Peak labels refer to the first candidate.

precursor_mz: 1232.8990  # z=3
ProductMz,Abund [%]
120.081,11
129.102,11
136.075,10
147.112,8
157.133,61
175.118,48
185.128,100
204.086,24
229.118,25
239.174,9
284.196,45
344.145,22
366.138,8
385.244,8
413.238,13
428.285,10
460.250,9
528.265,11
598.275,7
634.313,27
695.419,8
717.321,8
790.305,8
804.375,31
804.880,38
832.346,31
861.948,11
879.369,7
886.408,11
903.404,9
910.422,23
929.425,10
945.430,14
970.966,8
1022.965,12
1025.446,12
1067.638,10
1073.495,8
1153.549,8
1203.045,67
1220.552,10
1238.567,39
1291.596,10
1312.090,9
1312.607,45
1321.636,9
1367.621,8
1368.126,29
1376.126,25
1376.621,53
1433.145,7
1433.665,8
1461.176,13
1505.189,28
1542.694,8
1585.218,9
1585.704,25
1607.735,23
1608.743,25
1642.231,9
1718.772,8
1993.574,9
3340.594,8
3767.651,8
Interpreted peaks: [(120.08, "F immonium"), (136.08, "Y immonium"), (157.13, "a2"), (175.12, "y1"), (185.13, "b2"), (229.12, "internal-VE"), (284.20, "b3"), (344.15, "internal-VED"), (385.24, "a4"), (413.24, "b4"), (460.25, "y4"), (528.27, "b5"), (634.31, "y6"), (804.38, "y14 2+"), (804.88, "y14 2+ M+1"), (832.35, "b8"), (910.42, "y8"), (929.43, "y16 2+"), (945.43, "b9"), (1025.45, "y9"), (1073.50, "b10"), (1153.55, "y10"), (1203.05, "y20 2+"), (1220.55, "b11"), (1238.57, "y21 2+"), (1291.60, "b12"), (1312.09, "y22 2+"), (1367.62, "y23-NH3 2+"), (1368.13, "y23-NH3 2+ M+1"), (1376.13, "y23 2+"), (1376.62, "y23 2+ M+1"), (1461.18, "y25 2+"), (1607.74, "y14"), (1608.74, "y14 M+1"), (1642.23, "y28 2+")]
Sequences that fit:
1) AIVEDC[Carbamidomethyl]SGIQFAPYTWSYPEIDKDFESSGLDR as its M+1 isotope 90%
Monoisotopic mass: 3694.6774 Da
Share of listed intensity explained: 72%
Bonds covered: 18 of 31
From protein: Tubulin-specific chaperone C (TBCC, Q15814)
Protein positions: 279-310
Organism: Homo sapiens
Measured neutral mass: 3695.675 Da (M+1 peak)
Residues the ladder does not order: A1-I2, C6-S7, P13-W16, S17-Y18, P19-D22, F25-E26, G29-D31

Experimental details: Species: Homo sapiens. The peptides result from digestion with trypsin. Method used for fragmentation: HCD.